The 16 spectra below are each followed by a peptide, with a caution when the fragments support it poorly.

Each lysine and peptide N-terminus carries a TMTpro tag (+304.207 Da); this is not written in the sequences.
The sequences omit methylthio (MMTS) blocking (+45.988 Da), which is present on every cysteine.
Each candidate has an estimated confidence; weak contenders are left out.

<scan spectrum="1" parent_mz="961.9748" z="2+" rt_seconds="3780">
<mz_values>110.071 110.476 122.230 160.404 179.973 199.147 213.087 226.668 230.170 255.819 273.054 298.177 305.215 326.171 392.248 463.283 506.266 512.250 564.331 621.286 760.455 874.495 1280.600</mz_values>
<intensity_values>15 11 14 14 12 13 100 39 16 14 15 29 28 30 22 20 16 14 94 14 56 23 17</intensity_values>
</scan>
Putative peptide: SATPVNCEQPDILVS (confidence 0.90)
Precursor error: -5.2 ppm; Explained intensity: 51%; Backbone bonds with an ion: 6 of 14; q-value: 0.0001; From protein: TATA element modulatory factor (TMF1, P82094)
Fragment assignments: 392.248 b1; 463.283 b2; 564.331 b3; 760.455 b5; 874.495 b6; 1280.600 b9; 298.177 TPV internal; 326.171 PDI internal; 305.215 cleaved tag

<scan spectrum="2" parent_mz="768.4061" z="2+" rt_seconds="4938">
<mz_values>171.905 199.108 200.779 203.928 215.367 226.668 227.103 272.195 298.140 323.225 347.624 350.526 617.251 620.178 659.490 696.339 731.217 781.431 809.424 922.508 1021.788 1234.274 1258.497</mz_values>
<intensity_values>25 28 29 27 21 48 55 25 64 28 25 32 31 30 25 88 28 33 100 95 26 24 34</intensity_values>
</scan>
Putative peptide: ICELLPEAAIN (confidence 0.60)
Fragment assignments: 696.339 b3; 809.424 b4; 922.508 b5; 781.431 a4; 298.140 PEA internal

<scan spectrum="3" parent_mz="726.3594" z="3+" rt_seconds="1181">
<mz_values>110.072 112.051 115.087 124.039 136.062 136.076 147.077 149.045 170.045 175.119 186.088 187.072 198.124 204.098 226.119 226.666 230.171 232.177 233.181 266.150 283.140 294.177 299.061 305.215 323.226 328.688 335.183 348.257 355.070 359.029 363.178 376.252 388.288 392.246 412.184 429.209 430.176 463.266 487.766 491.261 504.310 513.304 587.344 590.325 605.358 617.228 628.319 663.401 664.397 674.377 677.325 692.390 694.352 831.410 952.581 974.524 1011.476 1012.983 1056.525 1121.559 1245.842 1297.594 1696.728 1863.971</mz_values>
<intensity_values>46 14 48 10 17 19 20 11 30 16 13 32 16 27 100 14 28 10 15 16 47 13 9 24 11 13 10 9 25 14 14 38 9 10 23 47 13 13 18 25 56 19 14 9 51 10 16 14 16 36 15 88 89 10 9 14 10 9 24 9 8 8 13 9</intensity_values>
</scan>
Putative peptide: AQTSPQGM[Oxidation]PQHPPAPQGQ (confidence 0.99)
Precursor error: -4.2 ppm; Explained intensity: 66%; Backbone bonds with an ion: 11 of 17; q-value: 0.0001; From protein: Far upstream element-binding protein 1 (FUBP1, Q96AE4)
Fragment assignments: 147.077 y1; 204.098 y2; 429.209 y4; 694.352 y7; 831.410 y8; 1056.525 y10; 376.252 b1; 504.310 b2; 605.358 b3; 692.390 b4; 974.524 b7; 1121.559 b8; 186.088 y2-H2O; 187.072 y2-NH3; 412.184 y4-NH3; 677.325 y7-NH3; 587.344 b3-H2O; 674.377 b4-H2O; 348.257 a1; 664.397 a4; 198.124 PQ-CO internal; 226.119 PQ internal; 266.150 PPA internal; 283.140 PQG internal; 363.178 PQH internal; 430.176 PQGM[Oxidation] internal; 491.261 PPAPQ internal; 628.319 PQHPPA internal; 110.072 H immonium; 305.215 cleaved tag

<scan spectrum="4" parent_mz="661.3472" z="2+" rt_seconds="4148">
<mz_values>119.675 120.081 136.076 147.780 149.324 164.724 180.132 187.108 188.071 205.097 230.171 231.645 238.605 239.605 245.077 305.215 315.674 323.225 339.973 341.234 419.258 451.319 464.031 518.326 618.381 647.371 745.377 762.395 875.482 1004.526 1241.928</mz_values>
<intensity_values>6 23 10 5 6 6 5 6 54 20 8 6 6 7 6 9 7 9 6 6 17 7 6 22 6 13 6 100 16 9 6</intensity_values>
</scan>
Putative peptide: NVEDIELW (confidence 0.99)
Precursor error: -6.6 ppm; Explained intensity: 52%; Backbone bonds with an ion: 7 of 7; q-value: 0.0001; From protein: Spectrin alpha chain, non-erythrocytic 1 (SPTAN1, Q13813)
Fragment assignments: 205.097 y1; 419.258 b1; 518.326 b2; 647.371 b3; 762.395 b4; 875.482 b5; 1004.526 b6; 745.377 b4-NH3; 245.077 ED internal; 305.215 cleaved tag

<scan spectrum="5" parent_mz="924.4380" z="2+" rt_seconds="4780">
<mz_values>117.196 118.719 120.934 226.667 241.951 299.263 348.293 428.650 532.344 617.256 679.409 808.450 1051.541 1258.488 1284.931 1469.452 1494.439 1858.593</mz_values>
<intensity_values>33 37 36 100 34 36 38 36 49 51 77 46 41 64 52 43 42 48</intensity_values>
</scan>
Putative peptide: NLFEDQNTLTSIC (confidence 0.75)
Fragment assignments: 532.344 b2; 679.409 b3; 808.450 b4; 1051.541 b6

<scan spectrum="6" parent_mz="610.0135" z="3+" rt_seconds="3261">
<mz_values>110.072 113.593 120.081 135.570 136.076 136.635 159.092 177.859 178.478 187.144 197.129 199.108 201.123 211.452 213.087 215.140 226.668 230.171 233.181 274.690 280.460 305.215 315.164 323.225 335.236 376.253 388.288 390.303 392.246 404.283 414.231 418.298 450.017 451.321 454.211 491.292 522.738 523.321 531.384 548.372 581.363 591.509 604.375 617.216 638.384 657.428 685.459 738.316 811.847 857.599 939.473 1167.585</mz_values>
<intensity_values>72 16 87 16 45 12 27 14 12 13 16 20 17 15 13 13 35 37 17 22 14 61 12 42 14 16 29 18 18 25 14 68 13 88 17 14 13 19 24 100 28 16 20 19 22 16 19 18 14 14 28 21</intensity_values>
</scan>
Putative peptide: LYGEDGLDIPK (confidence 0.99)
Precursor error: -4.8 ppm; Explained intensity: 36%; Backbone bonds with an ion: 7 of 10; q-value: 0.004; From protein: DNA-directed RNA polymerase I subunit RPA1 (POLR1A, O95602)
Fragment assignments: 451.321 y1; 548.372 y2; 274.690 y2^2; 418.298 b1; 581.363 b2; 638.384 b3; 939.473 b6; 1167.585 b8; 390.303 a1; 136.076 Y immonium; 305.215 cleaved tag

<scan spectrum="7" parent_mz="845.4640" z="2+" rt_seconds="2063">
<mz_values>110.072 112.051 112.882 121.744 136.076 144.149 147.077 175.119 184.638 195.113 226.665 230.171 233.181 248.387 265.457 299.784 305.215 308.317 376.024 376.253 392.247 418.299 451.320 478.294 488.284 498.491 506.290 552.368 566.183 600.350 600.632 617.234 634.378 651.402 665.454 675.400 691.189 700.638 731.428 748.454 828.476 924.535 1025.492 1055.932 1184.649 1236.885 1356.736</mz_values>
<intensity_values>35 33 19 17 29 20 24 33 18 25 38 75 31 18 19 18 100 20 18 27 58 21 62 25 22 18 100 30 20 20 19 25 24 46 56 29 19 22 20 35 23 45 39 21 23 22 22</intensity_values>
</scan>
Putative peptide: SNPYSGDLTK (confidence 0.99)
Precursor error: -5.7 ppm; Explained intensity: 40%; Backbone bonds with an ion: 6 of 9; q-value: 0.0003; From protein: Ubiquitin-associated protein 2-like (UBAP2L, Q14157)
Fragment assignments: 451.320 y1; 552.368 y2; 665.454 y3; 924.535 y6; 1184.649 y8; 392.247 b1; 506.290 b2; 1025.492 b7; 488.284 b2-H2O; 478.294 a2; 136.076 Y immonium; 305.215 cleaved tag

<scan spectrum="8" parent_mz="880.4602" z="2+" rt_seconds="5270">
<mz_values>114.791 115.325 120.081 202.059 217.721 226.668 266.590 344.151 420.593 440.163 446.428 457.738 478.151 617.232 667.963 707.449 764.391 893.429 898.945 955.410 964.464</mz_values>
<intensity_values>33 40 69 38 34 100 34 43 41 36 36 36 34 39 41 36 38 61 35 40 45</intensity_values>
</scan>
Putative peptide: WGTDEAQFIYIL (confidence 0.70)
Fragment assignments: 764.391 b4; 893.429 b5; 964.464 b6; 120.081 F immonium

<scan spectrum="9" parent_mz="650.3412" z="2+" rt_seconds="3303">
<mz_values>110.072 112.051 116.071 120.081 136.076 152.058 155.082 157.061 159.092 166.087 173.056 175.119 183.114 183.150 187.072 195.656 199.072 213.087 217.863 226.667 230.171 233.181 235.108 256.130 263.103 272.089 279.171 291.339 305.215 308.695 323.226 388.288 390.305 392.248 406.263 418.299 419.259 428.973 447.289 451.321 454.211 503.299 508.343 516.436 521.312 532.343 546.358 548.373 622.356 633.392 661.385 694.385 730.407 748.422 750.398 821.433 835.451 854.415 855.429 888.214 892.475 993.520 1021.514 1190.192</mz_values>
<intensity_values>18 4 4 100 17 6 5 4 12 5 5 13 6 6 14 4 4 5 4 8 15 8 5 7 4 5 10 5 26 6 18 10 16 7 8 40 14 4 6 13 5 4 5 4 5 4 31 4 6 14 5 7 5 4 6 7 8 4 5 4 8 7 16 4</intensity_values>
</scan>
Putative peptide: LQSSDGEIF (confidence 0.98)
Precursor error: -0.0 ppm; Explained intensity: 43%; Backbone bonds with an ion: 7 of 8; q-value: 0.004; From protein: S-phase kinase-associated protein 1 (SKP1, P63208)
Fragment assignments: 166.087 y1; 279.171 y2; 418.299 b1; 546.358 b2; 633.392 b3; 835.451 b5; 892.475 b6; 1021.514 b7; 390.305 a1; 993.520 a7; 120.081 F immonium; 305.215 cleaved tag

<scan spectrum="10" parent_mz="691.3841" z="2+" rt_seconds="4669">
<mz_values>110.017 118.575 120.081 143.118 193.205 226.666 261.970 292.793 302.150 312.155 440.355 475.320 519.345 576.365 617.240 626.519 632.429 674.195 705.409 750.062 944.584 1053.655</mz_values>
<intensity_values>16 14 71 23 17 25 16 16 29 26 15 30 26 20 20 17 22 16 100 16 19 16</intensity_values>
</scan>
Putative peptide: GITEPPFGIF (confidence 0.50)
Fragment assignments: 475.320 b2; 576.365 b3; 705.409 b4; 302.150 PFG internal; 120.081 F immonium

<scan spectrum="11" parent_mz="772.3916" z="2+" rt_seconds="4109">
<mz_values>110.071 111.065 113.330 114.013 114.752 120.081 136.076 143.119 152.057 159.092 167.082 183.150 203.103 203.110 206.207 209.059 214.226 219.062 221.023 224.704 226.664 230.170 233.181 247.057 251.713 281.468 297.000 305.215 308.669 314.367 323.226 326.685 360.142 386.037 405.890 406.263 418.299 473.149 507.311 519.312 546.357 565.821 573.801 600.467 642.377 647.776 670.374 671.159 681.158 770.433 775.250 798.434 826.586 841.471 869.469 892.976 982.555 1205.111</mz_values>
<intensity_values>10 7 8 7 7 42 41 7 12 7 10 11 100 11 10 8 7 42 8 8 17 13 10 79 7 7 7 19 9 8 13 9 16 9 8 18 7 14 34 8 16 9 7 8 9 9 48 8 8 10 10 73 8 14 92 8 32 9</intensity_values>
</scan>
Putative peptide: TTYQALPCLPS (confidence 0.99)
Precursor error: -3.9 ppm; Explained intensity: 60%; Backbone bonds with an ion: 7 of 10; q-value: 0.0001; From protein: Coatomer subunit alpha (COPA, P53621)
Fragment assignments: 203.103 y2; 406.263 b1; 507.311 b2; 670.374 b3; 798.434 b4; 869.469 b5; 982.555 b6; 642.377 a3; 770.433 a4; 841.471 a5; 219.062 PC-CO internal; 247.057 PC internal; 360.142 LPC internal; 136.076 Y immonium; 305.215 cleaved tag

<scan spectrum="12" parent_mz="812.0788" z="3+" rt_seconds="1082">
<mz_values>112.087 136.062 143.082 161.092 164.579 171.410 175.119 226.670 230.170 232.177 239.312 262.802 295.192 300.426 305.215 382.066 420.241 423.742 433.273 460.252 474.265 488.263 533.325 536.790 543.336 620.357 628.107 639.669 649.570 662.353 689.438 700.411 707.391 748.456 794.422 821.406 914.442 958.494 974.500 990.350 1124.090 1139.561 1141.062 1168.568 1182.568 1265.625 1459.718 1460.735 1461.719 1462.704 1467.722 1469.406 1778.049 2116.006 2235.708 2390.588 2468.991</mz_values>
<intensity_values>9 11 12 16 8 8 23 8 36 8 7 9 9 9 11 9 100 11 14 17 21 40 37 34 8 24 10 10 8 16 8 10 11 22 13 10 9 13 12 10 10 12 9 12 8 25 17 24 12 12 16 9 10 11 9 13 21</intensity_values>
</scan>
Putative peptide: QRQEEPPPGPQRPDQSAAAA (confidence 0.90)
Precursor error: -7.2 ppm; Explained intensity: 30%; Backbone bonds with an ion: 9 of 19; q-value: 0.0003; From protein: Telomerase RNA component interacting RNase (TRIR, Q9BQ61)
Fragment assignments: 161.092 y2; 1168.568 y12; 1265.625 y13; 1459.718 y15; 433.273 b1; 295.192 b2^2; 423.742 b4^2; 488.263 b5^2; 536.790 b6^2; 662.353 b9^2; 143.082 y2-H2O; 914.442 y18-H2O^2; 700.411 b3-NH3; 958.494 b5-NH3; 689.438 a3; 112.087 R-NH3 immonium; 305.215 cleaved tag

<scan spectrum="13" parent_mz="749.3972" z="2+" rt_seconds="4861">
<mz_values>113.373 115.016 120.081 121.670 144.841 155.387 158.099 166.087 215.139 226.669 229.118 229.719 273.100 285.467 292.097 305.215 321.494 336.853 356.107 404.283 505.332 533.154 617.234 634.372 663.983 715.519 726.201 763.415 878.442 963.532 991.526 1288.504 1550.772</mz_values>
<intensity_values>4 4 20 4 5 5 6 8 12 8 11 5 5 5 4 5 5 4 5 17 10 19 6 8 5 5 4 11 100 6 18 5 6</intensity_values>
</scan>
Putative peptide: VTEEDIVELF (confidence 0.99)
Precursor error: -9.1 ppm; Explained intensity: 62%; Backbone bonds with an ion: 7 of 9; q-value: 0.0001; From protein: Polymerase delta-interacting protein 3 (POLDIP3, Q9BY77)
Fragment assignments: 166.087 y1; 404.283 b1; 505.332 b2; 634.372 b3; 763.415 b4; 878.442 b5; 991.526 b6; 963.532 a6; 229.118 DI internal; 120.081 F immonium; 305.215 cleaved tag

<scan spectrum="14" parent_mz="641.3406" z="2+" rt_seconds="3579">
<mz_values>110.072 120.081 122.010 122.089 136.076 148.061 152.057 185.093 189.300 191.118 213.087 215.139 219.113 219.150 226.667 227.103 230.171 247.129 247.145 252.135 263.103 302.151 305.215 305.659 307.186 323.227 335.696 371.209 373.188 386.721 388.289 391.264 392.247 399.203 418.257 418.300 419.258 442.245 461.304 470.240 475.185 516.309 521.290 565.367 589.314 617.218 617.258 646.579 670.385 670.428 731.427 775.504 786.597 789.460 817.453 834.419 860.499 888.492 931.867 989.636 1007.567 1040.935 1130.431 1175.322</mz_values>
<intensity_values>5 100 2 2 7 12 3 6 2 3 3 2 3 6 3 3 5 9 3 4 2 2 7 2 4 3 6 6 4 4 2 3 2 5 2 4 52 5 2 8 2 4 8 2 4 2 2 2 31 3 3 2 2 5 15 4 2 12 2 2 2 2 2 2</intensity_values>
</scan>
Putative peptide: NPPGFAFVE (confidence 0.99)
Precursor error: -4.6 ppm; Explained intensity: 68%; Backbone bonds with an ion: 7 of 8; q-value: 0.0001
Fragment assignments: 148.061 y1; 247.129 y2; 419.258 b1; 516.309 b2; 670.385 b4; 817.453 b5; 888.492 b6; 391.264 a1; 789.460 a5; 860.499 a6; 191.118 FA-CO internal; 219.113 FA internal; 219.150 FV-CO internal; 247.145 FV internal; 252.135 PPG internal; 302.151 PGF internal; 373.188 PGFA internal; 399.203 PPGF internal; 470.240 PPGFA internal; 120.081 F immonium; 305.215 cleaved tag

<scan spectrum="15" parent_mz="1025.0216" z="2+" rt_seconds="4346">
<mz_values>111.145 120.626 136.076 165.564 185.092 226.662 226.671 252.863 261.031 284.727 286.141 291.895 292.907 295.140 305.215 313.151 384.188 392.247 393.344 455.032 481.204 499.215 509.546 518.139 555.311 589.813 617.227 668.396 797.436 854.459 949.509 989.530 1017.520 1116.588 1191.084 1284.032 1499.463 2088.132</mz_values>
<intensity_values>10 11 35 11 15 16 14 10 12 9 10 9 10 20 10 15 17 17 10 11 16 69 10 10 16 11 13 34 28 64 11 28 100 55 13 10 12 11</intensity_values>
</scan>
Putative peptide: SYIEGYVPSQADVAVF (confidence 0.90)
Precursor error: -6.9 ppm; Explained intensity: 68%; Backbone bonds with an ion: 7 of 15; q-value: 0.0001; From protein: Elongation factor 1-beta (EEF1B2, P24534)
Fragment assignments: 392.247 b1; 555.311 b2; 668.396 b3; 797.436 b4; 854.459 b5; 1017.520 b6; 1116.588 b7; 989.530 a6; 185.092 PS internal; 286.141 ADV internal; 295.140 PSQ-H2O internal; 313.151 PSQ internal; 384.188 PSQA internal; 499.215 PSQAD internal; 136.076 Y immonium; 305.215 cleaved tag

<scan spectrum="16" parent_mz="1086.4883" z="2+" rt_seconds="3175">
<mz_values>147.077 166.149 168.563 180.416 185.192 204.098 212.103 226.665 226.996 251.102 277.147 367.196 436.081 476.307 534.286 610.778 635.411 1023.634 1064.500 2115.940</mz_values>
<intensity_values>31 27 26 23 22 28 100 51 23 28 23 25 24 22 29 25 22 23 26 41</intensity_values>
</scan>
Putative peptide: NDQDTWDYTNPNLSGQ (confidence 0.90)
Precursor error: -4.9 ppm; Explained intensity: 18%; Backbone bonds with an ion: 4 of 15; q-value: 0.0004; From protein: Heterogeneous nuclear ribonucleoprotein L (HNRNPL, P14866)
Fragment assignments: 147.077 y1; 204.098 y2; 534.286 b2; 1064.500 b6

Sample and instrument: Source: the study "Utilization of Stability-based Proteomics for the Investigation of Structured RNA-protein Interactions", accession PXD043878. The sample material stems from Homo sapiens. Experimental condition: strain: LNCaP; material: nuclear lysate. The protein sample was treated with trypsin for digestion. Mass spectrometer: Orbitrap Exploris 480. Fragmentation method: HCD.